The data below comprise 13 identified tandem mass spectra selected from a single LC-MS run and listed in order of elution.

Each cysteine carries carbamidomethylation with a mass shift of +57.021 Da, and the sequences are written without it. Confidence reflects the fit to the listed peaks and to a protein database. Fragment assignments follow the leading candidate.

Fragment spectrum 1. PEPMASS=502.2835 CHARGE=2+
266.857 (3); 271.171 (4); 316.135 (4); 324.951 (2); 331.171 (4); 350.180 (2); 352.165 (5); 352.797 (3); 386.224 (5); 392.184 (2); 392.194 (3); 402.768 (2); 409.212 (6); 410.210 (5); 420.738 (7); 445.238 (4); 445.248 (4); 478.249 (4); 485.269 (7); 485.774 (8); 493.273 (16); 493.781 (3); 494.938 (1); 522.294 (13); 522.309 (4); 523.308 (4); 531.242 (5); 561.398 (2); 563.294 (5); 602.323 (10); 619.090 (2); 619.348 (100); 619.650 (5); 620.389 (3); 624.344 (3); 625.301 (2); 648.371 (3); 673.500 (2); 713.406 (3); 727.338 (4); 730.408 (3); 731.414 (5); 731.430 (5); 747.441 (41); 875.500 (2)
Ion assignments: 619.348 y5, 747.441 y6, 493.273 p-H2O 2+, 522.294 y4, 602.323 y5-NH3, 409.212 y3, 445.238 internal PIYA, 392.194 y3-NH3, 730.408 y6-NH3, 875.500 y7
ID: QQKPIYAR (99%)
Molecular formula: C45H74N14O12 | Error: -8.6 ppm | Intensity explained: 60% | Bond coverage: 5 of 7

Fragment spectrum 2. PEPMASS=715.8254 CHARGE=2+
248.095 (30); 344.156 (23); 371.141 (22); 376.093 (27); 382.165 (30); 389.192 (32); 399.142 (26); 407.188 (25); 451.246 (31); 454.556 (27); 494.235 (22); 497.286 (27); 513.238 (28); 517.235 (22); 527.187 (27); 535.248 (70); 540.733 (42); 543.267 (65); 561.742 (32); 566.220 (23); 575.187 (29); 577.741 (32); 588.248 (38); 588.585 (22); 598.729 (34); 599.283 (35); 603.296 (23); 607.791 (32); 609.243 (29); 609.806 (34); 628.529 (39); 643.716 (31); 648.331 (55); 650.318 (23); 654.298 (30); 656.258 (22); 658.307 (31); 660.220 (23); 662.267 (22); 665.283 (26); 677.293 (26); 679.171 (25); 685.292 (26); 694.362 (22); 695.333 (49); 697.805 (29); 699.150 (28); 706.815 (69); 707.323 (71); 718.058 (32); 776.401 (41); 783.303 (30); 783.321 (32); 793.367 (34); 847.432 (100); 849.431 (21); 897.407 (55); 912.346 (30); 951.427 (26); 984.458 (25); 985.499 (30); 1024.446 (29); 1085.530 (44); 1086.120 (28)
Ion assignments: 847.432 y7, 707.323 p-NH3 2+, 535.248 y4, 706.815 p-H2O 2+, 543.267 y9 2+, 648.331 y5, 1085.530 y9, 776.401 y6, 599.283 y10-NH3 2+, 607.791 y10 2+, 783.321 b7, 658.307 y11 2+, 1024.446 b9, 407.188 y3, 566.220 b5-H2O, 517.235 y4-H2O
ID: DTETHAQLQEMK (99%)
Molecular formula: C58H95N17O23S | Error: -10.1 ppm | Intensity explained: 35% | Bond coverage: 8 of 11

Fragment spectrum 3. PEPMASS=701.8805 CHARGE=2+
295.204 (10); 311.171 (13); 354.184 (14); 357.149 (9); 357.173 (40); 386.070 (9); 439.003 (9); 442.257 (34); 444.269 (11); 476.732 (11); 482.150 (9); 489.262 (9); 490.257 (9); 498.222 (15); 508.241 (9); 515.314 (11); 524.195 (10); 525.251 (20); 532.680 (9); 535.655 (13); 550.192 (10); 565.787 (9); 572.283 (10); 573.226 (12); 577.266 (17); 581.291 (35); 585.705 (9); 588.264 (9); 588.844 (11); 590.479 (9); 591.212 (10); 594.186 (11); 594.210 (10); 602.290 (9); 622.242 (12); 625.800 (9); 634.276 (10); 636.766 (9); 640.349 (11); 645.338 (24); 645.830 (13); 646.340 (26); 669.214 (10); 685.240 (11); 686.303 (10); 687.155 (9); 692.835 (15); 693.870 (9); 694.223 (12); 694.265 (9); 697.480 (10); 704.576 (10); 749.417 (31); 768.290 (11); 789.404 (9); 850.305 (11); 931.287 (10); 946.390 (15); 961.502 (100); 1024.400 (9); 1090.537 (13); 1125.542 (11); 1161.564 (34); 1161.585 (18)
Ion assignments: 961.502 y8, 581.291 y10 2+, 442.257 b4, 749.417 y6, 645.338 y11 2+, 1161.585 y10, 1090.537 y9, 295.204 b3-H2O, 572.283 y10-H2O 2+, 508.241 y4
ID: IKAEPDKIEGFR (99%)
Molecular formula: C63H103N17O19 | Error: -10.8 ppm | Intensity explained: 30% | Bond coverage: 6 of 11

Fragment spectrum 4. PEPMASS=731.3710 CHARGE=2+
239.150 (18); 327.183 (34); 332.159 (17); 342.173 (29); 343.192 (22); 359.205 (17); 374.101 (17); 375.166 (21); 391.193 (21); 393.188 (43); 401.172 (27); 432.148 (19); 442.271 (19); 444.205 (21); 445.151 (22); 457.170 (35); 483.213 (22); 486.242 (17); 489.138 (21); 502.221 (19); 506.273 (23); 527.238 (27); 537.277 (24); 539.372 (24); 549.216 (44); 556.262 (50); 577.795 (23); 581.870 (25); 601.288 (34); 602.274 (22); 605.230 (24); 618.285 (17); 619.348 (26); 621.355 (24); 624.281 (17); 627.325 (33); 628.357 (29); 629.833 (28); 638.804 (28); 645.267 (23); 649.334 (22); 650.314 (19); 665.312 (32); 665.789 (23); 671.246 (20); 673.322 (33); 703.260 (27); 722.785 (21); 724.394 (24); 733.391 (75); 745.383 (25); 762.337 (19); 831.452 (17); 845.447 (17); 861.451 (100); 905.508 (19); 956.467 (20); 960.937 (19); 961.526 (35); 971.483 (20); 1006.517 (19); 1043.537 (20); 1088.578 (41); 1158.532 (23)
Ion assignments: 861.451 y7, 733.391 y6, 393.188 y3, 1088.578 y9, 601.288 b6, 342.173 internal NQV, 401.172 internal SANQ, 619.348 y5, 506.273 y4, 956.467 b9, 502.221 b5, 442.271 y4-CH4SO, 332.159 internal IM[+15.9949]A
ID: TSANQVQNIIM[+15.9949]AR (99%)
Molecular formula: C59H104N20O21S | Error: -9.0 ppm | Intensity explained: 28% | Bond coverage: 7 of 12

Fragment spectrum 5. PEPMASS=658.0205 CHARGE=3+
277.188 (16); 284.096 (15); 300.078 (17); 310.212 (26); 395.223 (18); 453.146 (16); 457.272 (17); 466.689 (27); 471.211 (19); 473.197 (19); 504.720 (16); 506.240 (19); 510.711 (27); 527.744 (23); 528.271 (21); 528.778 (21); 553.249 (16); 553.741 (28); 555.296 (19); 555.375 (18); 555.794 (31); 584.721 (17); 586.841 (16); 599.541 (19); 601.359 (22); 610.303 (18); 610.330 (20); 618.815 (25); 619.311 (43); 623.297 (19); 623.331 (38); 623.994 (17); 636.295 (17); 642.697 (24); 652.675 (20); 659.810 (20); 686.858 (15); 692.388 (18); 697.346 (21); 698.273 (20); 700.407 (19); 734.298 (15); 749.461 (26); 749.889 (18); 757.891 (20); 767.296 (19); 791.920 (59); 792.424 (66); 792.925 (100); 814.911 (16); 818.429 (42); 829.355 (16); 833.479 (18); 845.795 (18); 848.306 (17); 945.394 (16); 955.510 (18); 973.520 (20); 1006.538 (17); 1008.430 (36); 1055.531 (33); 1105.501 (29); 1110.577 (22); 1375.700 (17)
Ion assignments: 792.925 y14 2+ 2nd isotope, 792.424 y14 2+ isotope, 791.920 y14 2+, 555.794 y10 2+, 1110.577 y10, 528.778 b9 2+, 973.520 y9, 955.510 y9-H2O, 457.272 y4-H2O, 686.858 y12 2+
ID: NFKPIVYHGVNLDQTVK (90%)
Molecular formula: C91H142N24O25 | Error: -9.2 ppm | Intensity explained: 24% | Bond coverage: 5 of 16

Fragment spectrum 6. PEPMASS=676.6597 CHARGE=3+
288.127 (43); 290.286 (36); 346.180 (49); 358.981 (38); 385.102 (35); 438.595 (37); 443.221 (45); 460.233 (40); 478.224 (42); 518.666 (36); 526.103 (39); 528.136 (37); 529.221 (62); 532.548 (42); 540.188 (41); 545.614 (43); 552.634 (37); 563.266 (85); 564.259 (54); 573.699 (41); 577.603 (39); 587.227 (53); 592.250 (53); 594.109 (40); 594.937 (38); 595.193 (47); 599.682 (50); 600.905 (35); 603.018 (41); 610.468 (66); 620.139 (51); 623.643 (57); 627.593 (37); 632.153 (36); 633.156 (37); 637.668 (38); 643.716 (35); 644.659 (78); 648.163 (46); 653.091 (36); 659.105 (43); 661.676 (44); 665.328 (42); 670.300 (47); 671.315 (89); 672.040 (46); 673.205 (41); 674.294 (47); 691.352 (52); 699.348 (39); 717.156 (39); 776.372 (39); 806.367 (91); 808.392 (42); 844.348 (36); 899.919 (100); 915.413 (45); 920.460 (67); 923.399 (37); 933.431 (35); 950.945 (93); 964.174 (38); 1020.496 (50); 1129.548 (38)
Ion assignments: 899.919 y14 2+, 806.367 y6, 563.266 y4, 691.352 y5, 1020.496 y8, 346.180 y5 2+, 460.233 y7 2+
ID: KTFQEWTSTLDKDCIR (90%)
Molecular formula: C88H138N24O29S | Error: -10.3 ppm | Intensity explained: 15% | Bond coverage: 6 of 15

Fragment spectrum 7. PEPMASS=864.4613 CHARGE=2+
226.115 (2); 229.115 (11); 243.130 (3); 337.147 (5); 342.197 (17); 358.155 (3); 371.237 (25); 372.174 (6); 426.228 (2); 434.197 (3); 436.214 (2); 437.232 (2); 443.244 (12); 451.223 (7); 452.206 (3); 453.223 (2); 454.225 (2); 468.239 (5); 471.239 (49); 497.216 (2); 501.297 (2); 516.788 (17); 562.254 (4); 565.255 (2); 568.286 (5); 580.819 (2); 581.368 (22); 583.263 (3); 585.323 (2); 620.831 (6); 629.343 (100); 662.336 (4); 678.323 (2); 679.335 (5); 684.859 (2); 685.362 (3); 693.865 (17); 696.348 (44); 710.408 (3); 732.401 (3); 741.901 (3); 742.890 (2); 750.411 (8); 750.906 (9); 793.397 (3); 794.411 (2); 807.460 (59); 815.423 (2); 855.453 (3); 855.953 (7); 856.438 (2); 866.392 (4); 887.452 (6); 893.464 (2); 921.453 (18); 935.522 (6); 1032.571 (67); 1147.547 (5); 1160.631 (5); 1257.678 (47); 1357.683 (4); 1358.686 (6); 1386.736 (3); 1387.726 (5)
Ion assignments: 629.343 y11 2+, 1032.571 y9, 807.460 y7, 471.239 b4, 1257.678 y11, 696.348 b6, 371.237 y3, 581.368 y5, 921.453 b8, 342.197 b3, 693.865 y12 2+, 516.788 y9 2+, 443.244 a4, 229.115 b2, 750.906 y13 2+ isotope, 750.411 y13 2+, 451.223 internal PQPQ, 855.953 p-NH3 2+, 620.831 y11-NH3 2+, 1358.686 b12 isotope, 935.522 y8, 372.174 internal EIE, 1147.547 b10, 568.286 b5, 468.239 internal IEPQ, 1160.631 y10, 1357.683 b12, 243.130 internal EI, 855.453 p-H2O 2+, 452.206 internal EPQP, 793.397 b7, 685.362 y12-H2O 2+ isotope, 741.901 y13-NH3 2+, 1386.736 y12, 710.408 y6, 580.819 y10 2+, 226.115 internal PQ, 437.232 internal PEPI, 453.223 b4-H2O, 684.859 y12-H2O 2+, 893.464 a8
ID: VEIEPQPQPEPIPVR (99%)
Molecular formula: C78H126N20O24 | Error: -10.0 ppm | Intensity explained: 90% | Bond coverage: 10 of 14

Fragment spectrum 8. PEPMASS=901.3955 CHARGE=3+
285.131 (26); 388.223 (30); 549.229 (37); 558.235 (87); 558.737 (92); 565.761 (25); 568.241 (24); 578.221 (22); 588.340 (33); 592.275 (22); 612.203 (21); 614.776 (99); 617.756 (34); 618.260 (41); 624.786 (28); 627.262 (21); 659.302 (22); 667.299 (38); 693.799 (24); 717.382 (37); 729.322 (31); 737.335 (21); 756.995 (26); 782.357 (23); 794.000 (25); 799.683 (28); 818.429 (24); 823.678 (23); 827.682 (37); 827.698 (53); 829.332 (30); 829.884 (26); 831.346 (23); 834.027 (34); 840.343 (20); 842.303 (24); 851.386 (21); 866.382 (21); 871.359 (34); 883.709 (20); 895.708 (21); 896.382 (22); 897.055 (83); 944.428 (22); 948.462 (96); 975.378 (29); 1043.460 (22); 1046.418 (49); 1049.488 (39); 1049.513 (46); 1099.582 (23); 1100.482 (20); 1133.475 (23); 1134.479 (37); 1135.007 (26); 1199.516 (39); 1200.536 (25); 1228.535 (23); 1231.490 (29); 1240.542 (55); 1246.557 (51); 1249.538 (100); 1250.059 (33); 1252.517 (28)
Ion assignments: 1249.538 b22 2+, 614.776 b11-H2O 2+, 558.737 b10-NH3 2+, 558.235 b10-H2O 2+, 1240.542 b22-H2O 2+, 1246.557 b11, 1046.418 y9, 1134.479 b20 2+, 975.378 y8, 285.131 b2, 1200.536 y22-H2O 2+, 1228.535 b11-H2O, 1133.475 b10, 1043.460 y19 2+, 944.428 b17 2+, 895.708 p-NH3 3+
ID: FHFQGPCGTTLPEALACHENETVS (90%)
Molecular formula: C116H172N32O39S2 | Error: -9.4 ppm | Intensity explained: 34% | Bond coverage: 9 of 23

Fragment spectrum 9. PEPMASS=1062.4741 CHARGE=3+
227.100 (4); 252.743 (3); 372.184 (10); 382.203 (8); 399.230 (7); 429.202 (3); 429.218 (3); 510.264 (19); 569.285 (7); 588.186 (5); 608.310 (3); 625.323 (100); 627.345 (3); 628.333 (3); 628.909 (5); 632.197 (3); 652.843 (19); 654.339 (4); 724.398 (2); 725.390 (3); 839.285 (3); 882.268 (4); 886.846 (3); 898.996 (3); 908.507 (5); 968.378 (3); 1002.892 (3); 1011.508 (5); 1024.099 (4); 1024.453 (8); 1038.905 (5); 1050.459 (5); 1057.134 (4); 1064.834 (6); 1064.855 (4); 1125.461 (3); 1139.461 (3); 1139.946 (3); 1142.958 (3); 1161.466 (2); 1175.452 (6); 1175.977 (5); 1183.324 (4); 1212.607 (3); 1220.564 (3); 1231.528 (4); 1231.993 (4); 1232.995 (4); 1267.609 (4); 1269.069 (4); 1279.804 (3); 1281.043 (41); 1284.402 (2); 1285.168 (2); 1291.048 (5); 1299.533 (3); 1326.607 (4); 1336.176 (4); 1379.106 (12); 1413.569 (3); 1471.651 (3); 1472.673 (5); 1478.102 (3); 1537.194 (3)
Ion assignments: 625.323 y6, 1281.043 b23 2+, 510.264 internal PVGQQ, 1379.106 b25 2+, 372.184 y3, 908.507 y9, 227.100 y2-NH3, 1231.528 b22 2+, 429.202 y4, 1139.461 b20 2+, 1471.651 b27 2+, 1299.533 b11, 608.310 y6-NH3, 724.398 y7
ID: HYYWTSTSGESYDHSSNAGFALVPVGQQP (90%)
Molecular formula: C143H197N37O47 | Error: -5.0 ppm | Intensity explained: 50% | Bond coverage: 7 of 28

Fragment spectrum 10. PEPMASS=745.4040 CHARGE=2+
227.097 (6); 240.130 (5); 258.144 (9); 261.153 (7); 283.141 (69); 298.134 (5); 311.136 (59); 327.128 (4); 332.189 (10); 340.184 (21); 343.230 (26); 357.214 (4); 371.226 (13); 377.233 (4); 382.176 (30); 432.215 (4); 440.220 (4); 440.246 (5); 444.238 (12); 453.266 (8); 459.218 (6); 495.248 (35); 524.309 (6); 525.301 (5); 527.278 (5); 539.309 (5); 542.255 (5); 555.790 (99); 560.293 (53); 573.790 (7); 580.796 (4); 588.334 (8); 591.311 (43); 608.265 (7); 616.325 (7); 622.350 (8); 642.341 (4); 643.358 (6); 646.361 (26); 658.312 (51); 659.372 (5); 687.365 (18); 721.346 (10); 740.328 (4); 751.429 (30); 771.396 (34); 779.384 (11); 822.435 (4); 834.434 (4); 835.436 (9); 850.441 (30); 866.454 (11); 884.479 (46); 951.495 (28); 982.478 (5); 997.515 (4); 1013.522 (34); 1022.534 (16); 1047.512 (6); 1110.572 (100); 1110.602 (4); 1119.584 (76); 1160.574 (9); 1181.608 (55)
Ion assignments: 1119.584 y11, 560.293 y11 2+, 850.441 y8, 951.495 y9, 343.230 a4, 646.361 y6, 687.365 y14-NH3 2+, 1022.534 y10, 371.226 b4, 258.144 b3, 622.350 b7-H2O, 240.130 b3-H2O, 539.309 b6
ID: VTGLPATGFGAVFPR (90%)
Molecular formula: C70H108N18O18 | Error: -10.4 ppm | Intensity explained: 25% | Bond coverage: 6 of 14

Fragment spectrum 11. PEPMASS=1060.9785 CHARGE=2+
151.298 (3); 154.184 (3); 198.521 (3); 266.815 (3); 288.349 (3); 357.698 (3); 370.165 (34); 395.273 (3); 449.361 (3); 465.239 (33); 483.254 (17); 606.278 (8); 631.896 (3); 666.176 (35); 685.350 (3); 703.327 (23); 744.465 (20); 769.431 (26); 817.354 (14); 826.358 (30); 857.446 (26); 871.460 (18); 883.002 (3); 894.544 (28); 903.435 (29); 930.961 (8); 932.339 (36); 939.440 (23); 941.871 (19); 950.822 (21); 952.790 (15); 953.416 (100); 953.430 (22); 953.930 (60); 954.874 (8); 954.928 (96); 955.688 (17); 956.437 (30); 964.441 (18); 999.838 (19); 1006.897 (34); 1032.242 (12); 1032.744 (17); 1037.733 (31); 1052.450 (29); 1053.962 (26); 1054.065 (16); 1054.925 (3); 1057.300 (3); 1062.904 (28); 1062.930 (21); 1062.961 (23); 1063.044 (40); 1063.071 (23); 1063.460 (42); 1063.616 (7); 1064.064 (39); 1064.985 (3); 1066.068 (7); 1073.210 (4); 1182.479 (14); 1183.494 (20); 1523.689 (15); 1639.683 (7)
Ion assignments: 370.165 b4, 465.239 b5-H2O, 1052.450 p-NH3 2+, 703.327 y5, 939.440 b9, 953.430 y16 2+, 964.441 y7, 483.254 b5, 1523.689 y12, 606.278 y4
ID: SQPGIDVNQMSFNPMNWR (90%)
Molecular formula: C91H137N27O28S2 | Error: -6.8 ppm | Intensity explained: 17% | Bond coverage: 8 of 17

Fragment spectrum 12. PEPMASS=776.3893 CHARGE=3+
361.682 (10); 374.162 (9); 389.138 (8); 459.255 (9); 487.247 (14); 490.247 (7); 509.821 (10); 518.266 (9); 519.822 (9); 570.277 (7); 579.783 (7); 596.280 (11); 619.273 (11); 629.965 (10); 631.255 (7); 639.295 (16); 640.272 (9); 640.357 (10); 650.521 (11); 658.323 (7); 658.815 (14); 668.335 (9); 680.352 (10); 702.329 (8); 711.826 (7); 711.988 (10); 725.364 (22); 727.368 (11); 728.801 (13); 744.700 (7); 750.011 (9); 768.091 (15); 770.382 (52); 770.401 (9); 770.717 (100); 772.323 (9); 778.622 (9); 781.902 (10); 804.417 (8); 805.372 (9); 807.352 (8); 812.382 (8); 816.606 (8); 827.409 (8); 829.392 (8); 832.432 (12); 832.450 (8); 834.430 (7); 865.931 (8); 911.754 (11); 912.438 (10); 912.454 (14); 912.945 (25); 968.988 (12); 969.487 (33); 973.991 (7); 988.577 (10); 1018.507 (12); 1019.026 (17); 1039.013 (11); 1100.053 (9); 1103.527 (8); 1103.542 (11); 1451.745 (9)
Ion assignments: 770.717 p-NH3 3+, 770.382 p-H2O 3+, 725.364 y13 2+, 912.454 y16 2+, 487.247 b4-NH3, 968.988 y17 2+, 832.432 y15 2+, 781.902 y14 2+, 668.335 y12-NH3 2+, 1100.053 y19 2+
ID: QYVLCTLPHITTFDFSGVTK (90%)
Molecular formula: C107H163N25O31S | Error: -8.9 ppm | Intensity explained: 32% | Bond coverage: 6 of 19

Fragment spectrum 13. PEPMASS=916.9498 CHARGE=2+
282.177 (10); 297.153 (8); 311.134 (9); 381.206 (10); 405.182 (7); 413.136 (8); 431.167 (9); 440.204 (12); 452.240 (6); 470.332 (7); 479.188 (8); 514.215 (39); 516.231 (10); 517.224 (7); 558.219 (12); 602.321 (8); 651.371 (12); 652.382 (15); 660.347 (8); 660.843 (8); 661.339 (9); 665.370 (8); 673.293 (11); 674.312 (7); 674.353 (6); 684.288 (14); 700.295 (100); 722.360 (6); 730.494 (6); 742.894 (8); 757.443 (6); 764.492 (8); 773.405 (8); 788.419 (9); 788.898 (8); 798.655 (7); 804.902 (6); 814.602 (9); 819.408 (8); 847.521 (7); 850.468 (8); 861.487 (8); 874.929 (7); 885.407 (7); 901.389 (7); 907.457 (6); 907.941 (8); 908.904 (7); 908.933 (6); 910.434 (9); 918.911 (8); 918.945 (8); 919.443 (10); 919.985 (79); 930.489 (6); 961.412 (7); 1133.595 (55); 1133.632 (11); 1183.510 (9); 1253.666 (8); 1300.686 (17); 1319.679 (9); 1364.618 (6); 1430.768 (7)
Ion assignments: 700.295 b7, 1133.595 y9, 514.215 b6, 651.371 y5, 311.134 b4-H2O, 1319.679 y10, 661.339 y10 2+ 2nd isotope, 660.843 y10 2+ isotope, 850.468 y7, 907.941 p-H2O 2+, 660.347 y10 2+, 1364.618 b13-H2O
ID: DAAAGQWPWQASLLYR (90%)
Molecular formula: C85H121N23O23 | Error: -8.5 ppm | Intensity explained: 35% | Bond coverage: 4 of 15

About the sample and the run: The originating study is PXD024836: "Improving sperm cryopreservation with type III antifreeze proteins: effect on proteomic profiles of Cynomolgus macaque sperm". Enzyme used for proteolysis: trypsin. Acquisition instrument: timsTOF Pro.